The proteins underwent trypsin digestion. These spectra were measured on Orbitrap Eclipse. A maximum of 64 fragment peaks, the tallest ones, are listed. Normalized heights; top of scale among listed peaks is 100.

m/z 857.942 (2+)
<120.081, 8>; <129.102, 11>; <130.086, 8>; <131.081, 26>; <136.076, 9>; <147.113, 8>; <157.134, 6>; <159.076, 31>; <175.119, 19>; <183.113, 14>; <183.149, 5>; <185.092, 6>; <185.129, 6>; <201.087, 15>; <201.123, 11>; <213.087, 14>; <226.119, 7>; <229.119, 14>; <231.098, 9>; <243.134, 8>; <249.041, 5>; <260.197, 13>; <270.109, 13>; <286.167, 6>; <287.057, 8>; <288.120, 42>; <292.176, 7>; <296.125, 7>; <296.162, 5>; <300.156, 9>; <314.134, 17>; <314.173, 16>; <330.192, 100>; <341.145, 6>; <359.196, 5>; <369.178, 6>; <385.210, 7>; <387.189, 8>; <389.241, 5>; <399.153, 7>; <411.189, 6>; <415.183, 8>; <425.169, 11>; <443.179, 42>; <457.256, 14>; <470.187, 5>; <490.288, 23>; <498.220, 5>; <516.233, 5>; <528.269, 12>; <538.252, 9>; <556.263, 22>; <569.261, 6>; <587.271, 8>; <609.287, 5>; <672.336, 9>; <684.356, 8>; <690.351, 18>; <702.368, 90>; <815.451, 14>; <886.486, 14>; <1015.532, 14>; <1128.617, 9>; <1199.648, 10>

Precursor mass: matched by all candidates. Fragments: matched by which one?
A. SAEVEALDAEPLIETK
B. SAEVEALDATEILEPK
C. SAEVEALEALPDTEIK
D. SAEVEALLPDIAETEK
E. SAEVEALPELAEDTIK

The answer is C. Matched ions (b and y): 10 for A, 9 for B, 15 for C, 9 for D and 10 for E.

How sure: 0.99
Assignments:
129.102 → y1-H2O
130.086 → y1-NH3
131.081 → a2
147.113 → y1
157.134 → int AL-CO
159.076 → b2
185.092 → int PD-CO
185.129 → int AL
201.087 → int AE
201.123 → int EV-CO
213.087 → int PD
229.119 → int EV
231.098 → int TE
243.134 → int LE
260.197 → y2
270.109 → b3-H2O
288.120 → b3
296.125 → int PDT-H2O
296.162 → int EAL-H2O
300.156 → int AEV
314.134 → int PDT
314.173 → int EAL
359.196 → a4
369.178 → b4-H2O
385.210 → int ALEA
387.189 → b4
389.241 → y3
443.179 → int PDTE
490.288 → y4
498.220 → b5-H2O
516.233 → b5
556.263 → int PDTEI
569.261 → b6-H2O
587.271 → b6
684.356 → y6-H2O
702.368 → y6
815.451 → y7
886.486 → y8
1015.532 → y9
1128.617 → y10
1199.648 → y11